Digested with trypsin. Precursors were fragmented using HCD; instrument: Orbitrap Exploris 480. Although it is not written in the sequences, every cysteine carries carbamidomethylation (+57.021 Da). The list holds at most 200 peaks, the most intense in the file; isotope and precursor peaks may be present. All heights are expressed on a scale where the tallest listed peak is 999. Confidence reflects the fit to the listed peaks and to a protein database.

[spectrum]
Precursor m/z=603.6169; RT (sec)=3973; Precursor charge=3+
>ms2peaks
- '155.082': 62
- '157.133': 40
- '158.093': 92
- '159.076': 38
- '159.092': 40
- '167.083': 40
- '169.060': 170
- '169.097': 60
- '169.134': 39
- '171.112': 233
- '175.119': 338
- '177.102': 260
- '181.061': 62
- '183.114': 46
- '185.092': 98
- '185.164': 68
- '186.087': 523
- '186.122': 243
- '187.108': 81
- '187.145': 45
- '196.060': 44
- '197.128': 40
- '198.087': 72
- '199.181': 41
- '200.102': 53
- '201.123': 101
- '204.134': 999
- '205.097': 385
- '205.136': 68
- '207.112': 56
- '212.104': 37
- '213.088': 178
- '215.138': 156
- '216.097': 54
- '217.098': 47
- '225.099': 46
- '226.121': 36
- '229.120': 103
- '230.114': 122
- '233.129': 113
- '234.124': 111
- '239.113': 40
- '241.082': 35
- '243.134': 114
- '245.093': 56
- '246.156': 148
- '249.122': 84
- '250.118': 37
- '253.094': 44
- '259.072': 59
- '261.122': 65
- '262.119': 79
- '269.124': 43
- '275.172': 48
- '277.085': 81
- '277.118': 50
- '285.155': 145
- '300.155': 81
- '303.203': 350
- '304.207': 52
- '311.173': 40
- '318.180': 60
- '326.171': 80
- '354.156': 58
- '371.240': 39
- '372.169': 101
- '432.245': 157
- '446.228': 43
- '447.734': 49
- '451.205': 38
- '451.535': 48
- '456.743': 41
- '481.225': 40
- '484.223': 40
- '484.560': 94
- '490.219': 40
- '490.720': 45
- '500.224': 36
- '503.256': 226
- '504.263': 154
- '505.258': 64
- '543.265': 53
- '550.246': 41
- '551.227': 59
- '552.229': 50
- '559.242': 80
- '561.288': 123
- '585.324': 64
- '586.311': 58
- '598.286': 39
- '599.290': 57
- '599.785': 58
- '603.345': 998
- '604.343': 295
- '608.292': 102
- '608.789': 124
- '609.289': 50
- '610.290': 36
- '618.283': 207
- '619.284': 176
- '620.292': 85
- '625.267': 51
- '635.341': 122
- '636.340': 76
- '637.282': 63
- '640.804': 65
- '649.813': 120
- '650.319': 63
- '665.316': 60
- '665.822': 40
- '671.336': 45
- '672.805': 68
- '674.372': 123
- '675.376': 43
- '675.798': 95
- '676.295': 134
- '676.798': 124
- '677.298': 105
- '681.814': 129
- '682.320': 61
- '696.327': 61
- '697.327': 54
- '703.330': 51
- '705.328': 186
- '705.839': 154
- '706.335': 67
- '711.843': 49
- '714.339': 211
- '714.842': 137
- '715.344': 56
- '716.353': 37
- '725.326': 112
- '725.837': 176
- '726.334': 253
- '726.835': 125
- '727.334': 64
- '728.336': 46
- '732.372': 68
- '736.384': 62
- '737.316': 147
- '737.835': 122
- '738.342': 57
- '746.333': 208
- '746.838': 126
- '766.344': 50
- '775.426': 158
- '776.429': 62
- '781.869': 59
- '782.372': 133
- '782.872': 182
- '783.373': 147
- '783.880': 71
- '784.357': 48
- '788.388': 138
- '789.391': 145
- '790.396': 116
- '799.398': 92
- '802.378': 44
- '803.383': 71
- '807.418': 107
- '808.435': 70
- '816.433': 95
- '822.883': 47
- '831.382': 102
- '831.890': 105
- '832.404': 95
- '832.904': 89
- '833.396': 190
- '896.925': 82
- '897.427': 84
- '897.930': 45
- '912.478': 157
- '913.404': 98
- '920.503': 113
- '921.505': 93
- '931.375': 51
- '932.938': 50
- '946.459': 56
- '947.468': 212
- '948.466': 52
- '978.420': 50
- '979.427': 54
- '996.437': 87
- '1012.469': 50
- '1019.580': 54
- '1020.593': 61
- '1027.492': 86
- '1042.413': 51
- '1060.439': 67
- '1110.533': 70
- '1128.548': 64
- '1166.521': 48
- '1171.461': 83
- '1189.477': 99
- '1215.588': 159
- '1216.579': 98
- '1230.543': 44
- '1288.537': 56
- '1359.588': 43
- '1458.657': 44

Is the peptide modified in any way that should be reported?
Yes, list oxidation on M5.

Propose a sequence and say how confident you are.
FGIEM(ox)STDHTLEEVGK [very high, 99%]

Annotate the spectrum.
204.134 → y2
303.203 → y3
432.245 → y4
561.288 → y5
674.372 → y6
775.426 → y7
912.478 → y8
456.743 → y8^2
1027.492 → y9
1128.548 → y10
1215.588 → y11
608.292 → y11^2
681.814 → y12^2
746.333 → y13^2
831.382 → y15^2
205.097 → b2
318.180 → b3
186.122 → y2-H2O
187.108 → y2-NH3
447.734 → y8-H2O^2
505.258 → y9-H2O^2
1110.533 → y10-H2O
599.290 → y11-H2O^2
599.785 → y11-NH3^2
649.813 → y12-CH4SO^2
672.805 → y12-H2O^2
714.339 → y13-CH4SO^2
822.883 → y15-NH3^2
559.242 → b10-H2O^2
1230.543 → b11-H2O
1359.588 → b12-H2O
177.102 → a2
300.155 → internal GIE
205.136 → y2 13C
304.207 → y3 13C
608.789 → y11^2 13C
609.289 → y11^2 13C2
650.319 → y12-CH4SO^2 13C
675.376 → y6 13C
682.320 → y12^2 13C
714.842 → y13-CH4SO^2 13C
715.344 → y13-CH4SO^2 13C2
746.838 → y13^2 13C
776.429 → y7 13C
831.890 → y15^2 13C
Further peaks fit a co-eluting peptide: AYHGAGKDPSNHDVIVEAAQSAGLDGAEAR (5+), giving y1 175.119, y2 246.156, b3 372.169, b5 500.224, y5 503.256, y6 618.283, y8 788.388, b9 897.427, y10 946.459